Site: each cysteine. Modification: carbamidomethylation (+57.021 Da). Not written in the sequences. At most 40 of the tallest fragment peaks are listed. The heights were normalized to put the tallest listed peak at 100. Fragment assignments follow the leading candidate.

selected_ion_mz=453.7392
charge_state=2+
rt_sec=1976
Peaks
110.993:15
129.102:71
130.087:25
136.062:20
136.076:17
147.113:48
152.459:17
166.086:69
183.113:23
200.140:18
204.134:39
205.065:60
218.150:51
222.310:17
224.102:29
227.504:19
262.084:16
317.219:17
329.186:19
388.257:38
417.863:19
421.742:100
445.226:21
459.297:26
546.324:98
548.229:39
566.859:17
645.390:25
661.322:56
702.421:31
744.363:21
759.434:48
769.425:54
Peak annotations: 129.102: y1-H2O, 130.087: y1-NH3, 147.113: y1, 200.140: y2-H2O, 205.065: b2, 218.150: y2, 262.084: b3, 317.219: y3, 329.186: int VSAA, 388.257: y4, 421.742: p-CH4SO++, 445.226: p-NH3++, 459.297: y5, 546.324: y6, 645.390: y7, 702.421: y8, 759.434: y9
Interpretation: M(+15.99)GGVSAAVAK [99%]
Modified residues: oxidation on M1 | Formula: C37H67N11O13S | Monoisotopic mass: 905.4641 Da | Error: -0.2 ppm | Cleavages seen: 9 of 9 | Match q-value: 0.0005 | Taxon: Saccharomyces cerevisiae | Neutral mass: 905.464 Da

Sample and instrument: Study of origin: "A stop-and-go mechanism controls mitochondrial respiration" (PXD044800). Organism: Saccharomyces cerevisiae. Recorded for this sample: material: mitochondria. Digestion enzyme: trypsin. Tandem mass spectra were obtained on Orbitrap Exploris 480.